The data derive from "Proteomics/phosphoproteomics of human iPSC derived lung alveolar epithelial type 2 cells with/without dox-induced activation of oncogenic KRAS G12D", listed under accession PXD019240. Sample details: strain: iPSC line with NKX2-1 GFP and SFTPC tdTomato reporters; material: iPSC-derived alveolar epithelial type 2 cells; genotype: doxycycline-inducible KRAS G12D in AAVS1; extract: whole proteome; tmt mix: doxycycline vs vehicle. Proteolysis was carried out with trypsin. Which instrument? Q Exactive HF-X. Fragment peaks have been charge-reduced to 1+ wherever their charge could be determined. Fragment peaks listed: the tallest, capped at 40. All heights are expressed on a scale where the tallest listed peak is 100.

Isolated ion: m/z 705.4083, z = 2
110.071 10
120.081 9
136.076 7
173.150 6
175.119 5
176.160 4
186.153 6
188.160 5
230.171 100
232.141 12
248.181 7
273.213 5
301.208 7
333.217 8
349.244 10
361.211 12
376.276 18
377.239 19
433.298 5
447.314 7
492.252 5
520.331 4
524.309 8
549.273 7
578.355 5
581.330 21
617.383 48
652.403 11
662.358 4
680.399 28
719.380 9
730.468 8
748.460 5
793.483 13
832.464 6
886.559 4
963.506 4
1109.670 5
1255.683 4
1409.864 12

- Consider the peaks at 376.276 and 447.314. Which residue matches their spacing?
  Here the gap is 71.038, a match for alanine (A) with its residue mass of 71.037.

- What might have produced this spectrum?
  1) (tmt)-MMGLGLMAK(tmt) 99%

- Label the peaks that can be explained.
  y1 376.276
y2 447.314
y3 578.355
y5 748.460
b1 361.211
b2 492.252
b3 549.273
b4 662.358
b5 719.380
b6 832.464
b7 963.506
a1 333.217
cleaved tag 230.171

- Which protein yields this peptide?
  Lysine-specific demethylase 5C (KDM5C, P41229), residues 245 to 253; the same sequence is also encoded elsewhere (other genes: 1).

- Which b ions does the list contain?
  b1, b2, b3, b4, b5, b6 and b7.